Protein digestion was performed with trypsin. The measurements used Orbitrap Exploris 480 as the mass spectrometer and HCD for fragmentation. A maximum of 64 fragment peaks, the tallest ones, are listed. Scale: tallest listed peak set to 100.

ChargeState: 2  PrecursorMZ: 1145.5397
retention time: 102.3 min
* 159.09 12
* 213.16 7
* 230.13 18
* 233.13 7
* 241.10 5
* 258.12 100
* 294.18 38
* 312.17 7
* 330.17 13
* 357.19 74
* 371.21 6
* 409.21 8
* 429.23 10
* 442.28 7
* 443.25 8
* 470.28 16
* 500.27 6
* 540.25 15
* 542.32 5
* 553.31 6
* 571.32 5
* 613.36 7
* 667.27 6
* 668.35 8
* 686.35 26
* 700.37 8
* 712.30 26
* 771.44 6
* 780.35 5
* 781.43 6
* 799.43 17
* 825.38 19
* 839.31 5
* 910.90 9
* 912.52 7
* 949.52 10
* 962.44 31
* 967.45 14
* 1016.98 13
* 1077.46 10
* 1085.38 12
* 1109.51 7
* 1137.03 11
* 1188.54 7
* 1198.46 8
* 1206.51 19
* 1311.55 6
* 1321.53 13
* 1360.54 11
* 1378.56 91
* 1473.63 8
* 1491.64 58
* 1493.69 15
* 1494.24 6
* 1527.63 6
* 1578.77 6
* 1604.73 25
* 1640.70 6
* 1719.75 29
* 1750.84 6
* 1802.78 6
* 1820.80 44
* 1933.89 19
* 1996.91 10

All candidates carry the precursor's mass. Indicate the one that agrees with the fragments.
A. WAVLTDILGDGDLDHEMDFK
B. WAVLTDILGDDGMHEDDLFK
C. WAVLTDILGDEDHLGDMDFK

Best fit: C

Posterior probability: 98%
Fragment matches: 159.09 immonium W, 213.16 internal-VL, 230.13 a2, 258.12 b2, 294.18 y2, 330.17 internal-LTD, 357.19 b3, 409.21 y3, 429.23 internal-VLTD, 442.28 a4, 470.28 b4, 540.25 y4, 553.31 b5-H2O, 571.32 b5, 668.35 b6-H2O, 686.35 b6, 712.30 y6, 771.44 a7, 799.43 b7, 825.38 y7, 910.90 y16++, 912.52 b8, 962.44 y8, 967.45 y17++, 1016.98 y18++, 1077.46 y9, 1137.03 prec-NH3++, 1206.51 y10, 1321.53 y11, 1360.54 y12-H2O, 1378.56 y12, 1473.63 y13-H2O, 1491.64 y13, 1578.77 b14, 1604.73 y14, 1719.75 y15, 1750.84 b16, 1802.78 y16-H2O, 1820.80 y16, 1933.89 y17